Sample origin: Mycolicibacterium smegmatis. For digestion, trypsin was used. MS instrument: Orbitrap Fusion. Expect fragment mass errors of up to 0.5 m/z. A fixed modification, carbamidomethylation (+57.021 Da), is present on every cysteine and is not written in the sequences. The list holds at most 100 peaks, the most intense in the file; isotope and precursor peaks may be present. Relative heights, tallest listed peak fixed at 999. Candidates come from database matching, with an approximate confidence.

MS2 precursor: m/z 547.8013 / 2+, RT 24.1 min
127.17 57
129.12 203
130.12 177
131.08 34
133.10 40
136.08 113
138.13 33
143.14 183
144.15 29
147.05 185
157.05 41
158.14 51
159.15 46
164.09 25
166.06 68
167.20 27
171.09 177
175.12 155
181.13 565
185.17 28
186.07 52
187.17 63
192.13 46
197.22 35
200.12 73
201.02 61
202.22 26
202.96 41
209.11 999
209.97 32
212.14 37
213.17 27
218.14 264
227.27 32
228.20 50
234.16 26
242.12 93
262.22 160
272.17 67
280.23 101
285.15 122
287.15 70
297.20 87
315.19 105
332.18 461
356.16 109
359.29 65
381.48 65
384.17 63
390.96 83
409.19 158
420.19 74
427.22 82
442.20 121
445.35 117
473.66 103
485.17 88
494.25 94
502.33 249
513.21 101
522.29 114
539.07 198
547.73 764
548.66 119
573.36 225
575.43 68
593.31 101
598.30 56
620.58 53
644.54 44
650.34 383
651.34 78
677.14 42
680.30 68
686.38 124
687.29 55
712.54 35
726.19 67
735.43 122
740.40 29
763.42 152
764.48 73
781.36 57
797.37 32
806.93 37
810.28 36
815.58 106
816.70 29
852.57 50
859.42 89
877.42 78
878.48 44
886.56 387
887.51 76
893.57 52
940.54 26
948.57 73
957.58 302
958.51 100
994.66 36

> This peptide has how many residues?
Number of residues: 11.

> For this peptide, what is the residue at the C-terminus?
Lysine, symbol K.

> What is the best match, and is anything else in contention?
HAAEIAGINAK
Probability correct: 0.99

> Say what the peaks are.
| m/z | ion |
|---|---|
| 209.11 | b2 |
| 181.13 | a2 |
| 332.18 | y3 |
| 886.56 | y9 |
| 650.34 | b7 |
| 957.58 | y10 |
| 218.14 | y2 |
| 502.33 | y5 |
| 573.36 | y6 |
| 129.12 | y1-H2O |
| 539.07 | precursor-H2O(2+) |
| 147.05 | y1 |
| 262.22 | b3-H2O |
| 409.19 | b4 |
| 763.42 | b8 |
| 686.38 | y7 |
| 735.43 | a8 |
| 445.35 | y4 |
| 522.29 | b5 |
| 815.58 | y8 |
| 315.19 | y3-NH3 |
| 280.23 | b3 |
| 593.31 | b6 |
| 958.51 | y10 isotope |
| 494.25 | a5 |
| 859.42 | b9-H2O |
| 297.20 | b6(2+) |
| 427.22 | y4-H2O |
| 877.42 | b9 |
| 651.34 | b7 isotope |
| 887.51 | y9 isotope |
| 948.57 | b10 |
| 200.12 | y2-H2O |
| 764.48 | b8 isotope |
| 687.29 | y7 isotope |
| 878.48 | b9 isotope |
| 797.37 | y8-H2O |
| 816.70 | y8 isotope |
| 940.54 | y10-NH3 |